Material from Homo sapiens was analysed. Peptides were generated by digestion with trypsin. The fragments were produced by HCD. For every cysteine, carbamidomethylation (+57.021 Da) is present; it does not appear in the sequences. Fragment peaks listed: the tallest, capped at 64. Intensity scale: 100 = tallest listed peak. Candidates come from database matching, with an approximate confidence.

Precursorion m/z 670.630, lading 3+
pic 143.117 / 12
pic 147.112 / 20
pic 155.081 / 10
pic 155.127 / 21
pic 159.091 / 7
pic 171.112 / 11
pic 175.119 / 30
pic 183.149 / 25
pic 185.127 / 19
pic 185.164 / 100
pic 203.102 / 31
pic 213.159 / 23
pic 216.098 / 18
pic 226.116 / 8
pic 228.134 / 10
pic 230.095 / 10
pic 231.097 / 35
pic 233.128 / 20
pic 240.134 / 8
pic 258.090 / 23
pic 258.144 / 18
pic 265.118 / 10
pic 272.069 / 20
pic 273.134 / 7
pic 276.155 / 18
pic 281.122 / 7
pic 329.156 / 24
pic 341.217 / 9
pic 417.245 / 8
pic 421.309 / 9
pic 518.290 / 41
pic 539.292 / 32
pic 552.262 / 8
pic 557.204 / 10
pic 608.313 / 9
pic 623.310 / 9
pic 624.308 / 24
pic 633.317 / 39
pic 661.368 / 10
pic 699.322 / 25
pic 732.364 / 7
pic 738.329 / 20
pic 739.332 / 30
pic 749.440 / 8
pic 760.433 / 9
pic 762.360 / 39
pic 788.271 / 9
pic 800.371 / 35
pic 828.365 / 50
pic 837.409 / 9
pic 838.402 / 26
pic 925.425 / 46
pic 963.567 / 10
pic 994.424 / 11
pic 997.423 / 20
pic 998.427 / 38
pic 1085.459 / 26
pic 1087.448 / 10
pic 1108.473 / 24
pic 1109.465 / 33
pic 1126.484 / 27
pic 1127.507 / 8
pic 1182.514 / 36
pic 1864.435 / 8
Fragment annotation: 175.119 y1; 329.156 b3; 417.245 y3; 518.290 y4; 539.292 b5; 633.317 y5; 699.322 b6; 762.360 y6; 800.371 a7; 828.365 b7; 925.425 b8; 1182.514 y9
What it could be:
  DGRPLCEPCYQ[Deamidated]DTLER: very strong, 99%
Modified residues: deamidation on Q11
Theoretical neutral mass: 2008.8619 Da
Share of listed intensity explained: 31%
Protein: Filamin-binding LIM protein 1 (FBLIM1, Q8WUP2)
Species: Homo sapiens
Neutral mass: 2008.868 Da
Residues the ladder does not order: D1-R3, P4-L5, C9-Y10, L14-E15